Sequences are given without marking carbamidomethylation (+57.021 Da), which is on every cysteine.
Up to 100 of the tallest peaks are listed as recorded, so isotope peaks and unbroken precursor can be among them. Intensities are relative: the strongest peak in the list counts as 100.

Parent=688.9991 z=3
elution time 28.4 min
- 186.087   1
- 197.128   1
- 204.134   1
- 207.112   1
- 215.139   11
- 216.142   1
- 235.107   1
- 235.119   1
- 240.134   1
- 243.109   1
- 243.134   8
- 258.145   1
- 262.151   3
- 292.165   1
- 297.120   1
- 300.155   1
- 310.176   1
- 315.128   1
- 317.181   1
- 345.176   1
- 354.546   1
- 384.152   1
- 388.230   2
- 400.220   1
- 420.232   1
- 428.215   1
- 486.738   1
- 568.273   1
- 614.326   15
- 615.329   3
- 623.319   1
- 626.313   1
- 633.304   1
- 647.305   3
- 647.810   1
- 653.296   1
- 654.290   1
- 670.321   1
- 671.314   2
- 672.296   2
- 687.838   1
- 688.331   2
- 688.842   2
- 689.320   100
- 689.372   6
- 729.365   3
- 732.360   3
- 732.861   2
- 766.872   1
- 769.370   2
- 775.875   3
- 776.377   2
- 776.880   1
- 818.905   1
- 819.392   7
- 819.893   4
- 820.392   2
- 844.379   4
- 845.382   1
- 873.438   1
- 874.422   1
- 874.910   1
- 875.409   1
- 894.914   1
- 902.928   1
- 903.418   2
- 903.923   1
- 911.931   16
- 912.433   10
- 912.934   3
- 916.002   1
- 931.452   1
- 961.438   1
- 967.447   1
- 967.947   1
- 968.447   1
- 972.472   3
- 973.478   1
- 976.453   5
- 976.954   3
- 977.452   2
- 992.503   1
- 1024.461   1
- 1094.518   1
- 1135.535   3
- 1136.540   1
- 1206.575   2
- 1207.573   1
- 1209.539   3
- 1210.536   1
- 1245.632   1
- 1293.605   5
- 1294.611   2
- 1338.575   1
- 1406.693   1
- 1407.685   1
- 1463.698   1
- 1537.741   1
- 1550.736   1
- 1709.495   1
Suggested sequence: IEGQSSGLSAYKDDPEAAAR, probability 0.99
Calculated mass: 2063.9760 Da; Precursor mass error: -0.2 ppm; Backbone bonds with an ion: 14 of 19; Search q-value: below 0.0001; From protein: guanosine-diphosphatase (CTHT_0066010, G0SGE3); Organism: Chaetomium thermophilum; Order taken from the database: P15-E16, A17-R20
Labelled peaks: 388.230 -> y4; 614.326 -> y6; 844.379 -> y8; 972.472 -> y9; 486.738 -> y9(2+); 1135.535 -> y10; 568.273 -> y10(2+); 1206.575 -> y11; 1293.605 -> y12; 647.305 -> y12(2+); 1406.693 -> y13; 732.360 -> y14(2+); 1550.736 -> y15; 775.875 -> y15(2+); 819.392 -> y16(2+); 911.931 -> y18(2+); 976.453 -> y19(2+); 243.134 -> b2; 300.155 -> b3; 428.215 -> b4; 766.872 -> y15-H2O(2+); 874.422 -> y17-H2O(2+); 902.928 -> y18-H2O(2+); 903.418 -> y18-NH3(2+); 967.447 -> y19-H2O(2+); 215.139 -> a2; 400.220 -> a4; 186.087 -> internal GQ; 207.112 -> internal AY-CO; 235.107 -> internal AY; 240.134 -> internal SGL-H2O; 258.145 -> internal SGL; 292.165 -> internal YK; 297.120 -> internal EGQ-H2O; 315.128 -> internal EGQ; 345.176 -> internal SSGL; 216.142 -> a2+i; 615.329 -> y6+i; 647.810 -> y12(2+)+i; 732.861 -> y14(2+)+i; 776.377 -> y15(2+)+i; 776.880 -> y15(2+)+2i; 819.893 -> y16(2+)+i; 820.392 -> y16(2+)+2i; 845.382 -> y8+i; 903.923 -> y18-NH3(2+)+i; 912.433 -> y18(2+)+i; 912.934 -> y18(2+)+2i; 967.947 -> y19-H2O(2+)+i; 968.447 -> y19-H2O(2+)+2i; 973.478 -> y9+i; 976.954 -> y19(2+)+i; 977.452 -> y19(2+)+2i; 1136.540 -> y10+i; 1207.573 -> y11+i; 1294.611 -> y12+i; 1407.685 -> y13+i

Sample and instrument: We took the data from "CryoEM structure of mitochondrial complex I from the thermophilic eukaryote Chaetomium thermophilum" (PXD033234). In terms of species, the sample is from Thermochaetoides thermophila. Conditions of this sample: material: purified mitochondrial complex I. Proteolysis was carried out with trypsin. Recorded with HCD fragmentation (instrument: Orbitrap Fusion Lumos).